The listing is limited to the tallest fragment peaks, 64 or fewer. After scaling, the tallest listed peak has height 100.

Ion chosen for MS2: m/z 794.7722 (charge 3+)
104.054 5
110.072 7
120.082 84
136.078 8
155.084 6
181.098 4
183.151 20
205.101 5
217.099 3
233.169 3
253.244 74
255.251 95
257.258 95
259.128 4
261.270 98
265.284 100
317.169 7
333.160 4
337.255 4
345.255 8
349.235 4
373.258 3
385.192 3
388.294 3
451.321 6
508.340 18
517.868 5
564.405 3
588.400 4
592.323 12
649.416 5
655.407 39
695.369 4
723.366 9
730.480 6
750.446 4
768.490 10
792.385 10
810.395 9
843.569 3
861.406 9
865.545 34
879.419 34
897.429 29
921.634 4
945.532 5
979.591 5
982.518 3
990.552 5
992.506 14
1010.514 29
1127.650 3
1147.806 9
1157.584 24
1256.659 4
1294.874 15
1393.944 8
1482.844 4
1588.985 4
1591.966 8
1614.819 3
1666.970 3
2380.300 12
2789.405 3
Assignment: [+304.2071]-ETGMSSLFVFNPIFGK[+304.2071] (99%)
Formula: C99[13C]14H174N20[15N]4O29S
Mass error: -0.1 ppm
Explained intensity: 36%
Bond coverage: 13 of 15
Observed mass: 2381.295 Da
Peak annotations: 451.32: y1, 508.34: y2, 655.41: y3, 768.49: y4, 865.55: y5, 979.59: y6, 592.32: b3, 723.37: b4, 810.40: b5, 897.43: b6, 1010.51: b7, 1157.58: b8, 1256.66: b9, 1614.82: b12, 792.39: b5-H2O, 879.42: b6-H2O, 992.51: b7-H2O, 695.37: a4, 982.52: a7, 104.05: immonium M, 120.08: immonium F

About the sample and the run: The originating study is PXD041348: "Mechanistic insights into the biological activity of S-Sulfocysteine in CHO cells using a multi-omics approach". Organism(s): Cricetulus griseus. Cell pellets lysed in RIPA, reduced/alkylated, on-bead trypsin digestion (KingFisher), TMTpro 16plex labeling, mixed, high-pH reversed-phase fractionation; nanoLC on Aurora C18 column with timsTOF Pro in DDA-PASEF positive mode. Experimental condition: run type: fraction series; strain: CHO-K1 GS; material: cells; extract: tryptic peptides, high pH reversed-phase fraction; fraction: fraction 4. Proteolysis was carried out with trypsin. Spectra were acquired on timsTOF Pro.